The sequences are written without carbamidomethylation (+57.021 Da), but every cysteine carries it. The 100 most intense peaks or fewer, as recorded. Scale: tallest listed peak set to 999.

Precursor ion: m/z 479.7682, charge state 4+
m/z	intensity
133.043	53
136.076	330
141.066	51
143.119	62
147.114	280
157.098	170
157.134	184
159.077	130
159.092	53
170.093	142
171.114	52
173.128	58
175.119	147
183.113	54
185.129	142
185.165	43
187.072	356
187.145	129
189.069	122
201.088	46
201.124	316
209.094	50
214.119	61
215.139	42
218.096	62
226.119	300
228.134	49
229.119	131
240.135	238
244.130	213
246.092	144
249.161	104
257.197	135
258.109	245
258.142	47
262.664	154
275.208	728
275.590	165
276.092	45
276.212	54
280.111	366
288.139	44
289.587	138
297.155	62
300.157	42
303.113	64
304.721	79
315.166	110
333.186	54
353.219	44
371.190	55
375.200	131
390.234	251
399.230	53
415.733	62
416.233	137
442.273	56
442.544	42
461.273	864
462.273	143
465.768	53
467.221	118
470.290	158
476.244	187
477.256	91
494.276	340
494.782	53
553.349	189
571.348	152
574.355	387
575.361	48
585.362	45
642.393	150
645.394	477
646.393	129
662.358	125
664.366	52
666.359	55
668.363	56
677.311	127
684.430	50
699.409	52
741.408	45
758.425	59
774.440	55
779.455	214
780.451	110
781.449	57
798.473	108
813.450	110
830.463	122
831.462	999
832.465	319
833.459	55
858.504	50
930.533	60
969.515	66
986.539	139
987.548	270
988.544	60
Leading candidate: VEKITLNMGVGEAIADKK
Match probability: 99%
Lower-ranked matches: none
Modified residues: none | Chemical formula: C83H146N22O27S | Intensity explained: 65% | Order not shown by the fragments: V1-E2, K3-I4
Explained peaks:
147.11	y1
275.21	y2
390.23	y3
461.27	y4
574.36	y5
645.39	y6
774.44	y7
831.46	y8
416.23	y8^2
930.53	y9
465.77	y9^2
987.55	y10
494.28	y10^2
229.12	b2
470.29	b4
571.35	b5
684.43	b6
798.47	b7
986.54	b9
257.20	y2-18
813.45	y8-18
664.37	y13-18^2
969.52	b9-17
201.12	a2
157.10	int. GV
157.13	int. AI-28
159.08	int. GE-28
185.13	int. AI
187.07	int. GE
187.15	int. IT-28
189.07	int. MG
201.09	int. EA
214.12	int. GVG
215.14	int. IT
218.10	int. NM-28
228.13	int. LN
244.13	int. DK
246.09	int. NM
258.11	int. GEA
288.14	int. MGV
300.16	int. IAD
303.11	int. NMG
315.17	int. ADK
371.19	int. GEAI
276.21	y2+i
462.27	y4+i
494.78	y10^2+i
575.36	y5+i
646.39	y6+i
832.47	y8+i
988.54	y10+i

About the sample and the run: The sample was digested using trypsin. Precursors were fragmented using HCD; instrument: Q Exactive.